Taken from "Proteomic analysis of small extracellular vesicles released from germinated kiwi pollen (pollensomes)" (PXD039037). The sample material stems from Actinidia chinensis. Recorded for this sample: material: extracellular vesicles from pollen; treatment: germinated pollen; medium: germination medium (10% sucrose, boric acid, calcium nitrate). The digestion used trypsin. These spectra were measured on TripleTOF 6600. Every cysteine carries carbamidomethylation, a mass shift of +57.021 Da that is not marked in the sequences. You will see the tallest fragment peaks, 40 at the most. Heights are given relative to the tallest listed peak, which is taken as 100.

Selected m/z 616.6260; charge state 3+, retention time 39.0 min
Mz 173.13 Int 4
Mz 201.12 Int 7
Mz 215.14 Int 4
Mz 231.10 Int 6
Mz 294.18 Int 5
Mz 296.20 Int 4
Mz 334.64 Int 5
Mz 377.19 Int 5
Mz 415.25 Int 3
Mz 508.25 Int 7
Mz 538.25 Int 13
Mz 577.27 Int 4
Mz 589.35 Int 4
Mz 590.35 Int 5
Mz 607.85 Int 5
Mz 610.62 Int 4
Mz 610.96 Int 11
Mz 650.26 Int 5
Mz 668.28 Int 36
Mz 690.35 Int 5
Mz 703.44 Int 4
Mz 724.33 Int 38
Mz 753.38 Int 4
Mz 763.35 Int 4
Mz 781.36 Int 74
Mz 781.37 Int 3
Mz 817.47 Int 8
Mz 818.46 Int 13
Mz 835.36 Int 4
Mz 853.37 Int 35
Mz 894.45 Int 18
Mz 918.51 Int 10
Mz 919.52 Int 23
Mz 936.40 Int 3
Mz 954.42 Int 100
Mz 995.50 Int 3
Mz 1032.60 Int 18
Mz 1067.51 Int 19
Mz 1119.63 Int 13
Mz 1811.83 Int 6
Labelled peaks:
294.18: y2 +FK
538.25: y4 +DE
724.33: y5 +W
853.37: y6 +E
954.42: y7 +T
1067.51: y8 +L
508.25: b5
668.28: b6 +C
334.64: b6^2+
781.37: b7 +I
894.45: b8 +L
995.50: b9 +T
835.36: y6-18
936.40: y7-18
650.26: b6-18
763.35: b7-18
610.62: parent-18^3+
231.10: int(TE)
Proposed peptide: EAHGICILTEWDEFK 60%; alternatively DAHAICILTEWDEFK 40%
Precursor neutral mass: 1846.856 Da
Looks chimeric with: LSLTDITIDIK [z=2] - b2 201.12, b4 415.25, y5 589.35, y7 817.47, y8 918.51